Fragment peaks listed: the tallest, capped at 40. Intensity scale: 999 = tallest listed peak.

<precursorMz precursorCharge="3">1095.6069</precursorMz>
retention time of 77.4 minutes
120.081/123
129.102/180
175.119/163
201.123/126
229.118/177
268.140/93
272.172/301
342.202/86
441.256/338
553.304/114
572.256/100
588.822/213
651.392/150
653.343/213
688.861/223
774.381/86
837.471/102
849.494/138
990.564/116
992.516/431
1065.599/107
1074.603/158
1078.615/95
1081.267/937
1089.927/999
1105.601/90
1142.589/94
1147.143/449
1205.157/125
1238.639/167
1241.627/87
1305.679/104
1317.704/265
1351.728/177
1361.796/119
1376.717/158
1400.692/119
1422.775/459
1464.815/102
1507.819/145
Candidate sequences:
1. (+43.01)-LQRPLPEDLAEALASGVILC(+57.02)QLANQLRPR (0.90)
Molecular formula: C142H242N44O43S
Theoretical neutral mass: 3283.7823 Da
Error: +5.0 ppm
Explained intensity: 70%
Protein: Leucine-rich repeat and calponin homology domain-containing protein 4 (LRCH4, O75427)
Protein positions: 552-580
Species: Homo sapiens
Residues whose order the peaks leave open: L1-R3, P4-L5, P6-D8, L13-R27
Peak identities:
120.081/123 ?
129.102/180 a1
175.119/163 y1
201.123/126 int DL-CO
229.118/177 int DL
268.140/93 ?
272.172/301 y2
342.202/86 ?
441.256/338 b3
553.304/114 b9²⁺
572.256/100 ?
588.822/213 b10²⁺
651.392/150 b5
653.343/213 b11²⁺
688.861/223 b12²⁺
774.381/86 ?
837.471/102 y7-NH3
849.494/138 ?
990.564/116 y18²⁺
992.516/431 b8
1065.599/107 ?
1074.603/158 ?
1078.615/95 y9-NH3
1081.267/937 ?
1089.927/999 prec-NH3³⁺
1105.601/90 b9
1142.589/94 ?
1147.143/449 y21²⁺
1205.157/125 ?
1238.639/167 y10-NH3
1241.627/87 ?
1305.679/104 b11
1317.704/265 y24²⁺
1351.728/177 y11-NH3
1361.796/119 ?
1376.717/158 b12
1400.692/119 ?
1422.775/459 y26²⁺
1464.815/102 y12-NH3
1507.819/145 ?

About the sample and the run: The sample material stems from Homo sapiens. The sample: clinical group: histologically normal; time: adult; material: natural killer cells; extract: basic reversed-phase peptide fractionation; method: basic reversed-phase fractionation, LTQ Orbitrap Elite; fraction: 15. Proteolysis: trypsin. Fragmented by HCD.